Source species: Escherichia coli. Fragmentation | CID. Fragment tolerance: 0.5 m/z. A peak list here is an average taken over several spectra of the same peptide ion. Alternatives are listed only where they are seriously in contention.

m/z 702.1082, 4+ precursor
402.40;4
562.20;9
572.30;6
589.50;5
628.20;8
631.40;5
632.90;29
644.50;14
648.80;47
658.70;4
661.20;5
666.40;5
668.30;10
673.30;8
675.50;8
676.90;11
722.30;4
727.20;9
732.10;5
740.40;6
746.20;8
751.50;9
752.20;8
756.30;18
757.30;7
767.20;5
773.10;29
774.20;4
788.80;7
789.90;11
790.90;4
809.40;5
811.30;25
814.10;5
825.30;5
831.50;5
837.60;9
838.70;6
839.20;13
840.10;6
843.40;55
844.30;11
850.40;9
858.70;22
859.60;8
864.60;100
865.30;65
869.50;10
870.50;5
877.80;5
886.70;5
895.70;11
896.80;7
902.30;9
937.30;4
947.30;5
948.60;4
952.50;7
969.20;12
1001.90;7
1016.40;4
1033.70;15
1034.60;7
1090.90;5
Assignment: TIC(cam)DHLAVLRPDVWLM(ox)IGHC(cam)GGLR
Confidence: 0.99
Close rivals: none in contention
PTMs: carbamidomethylation on C3, oxidation on M16 and carbamidomethylation on C20 | Molecular formula: C122H197N37O33S3 | Intensity explained: 38% | Backbone bonds with an ion: 12 of 23 | Species: Escherichia coli
Peaks accounted for: 562.20 y5+; 756.30 y7+; 869.50 y8+; 1016.40 y9+; 948.60 y16++; 632.90 y16+++; 1033.70 y18++; 727.20 y19+++; 864.60 y22+++; 902.30 y23+++; 740.40 b6+; 811.30 b7+; 746.20 b13++; 839.20 b14++; 895.70 b15++; 969.20 b16++; 722.30 b6-H2O+; 757.30 y7+ isotope; 870.50 y8+ isotope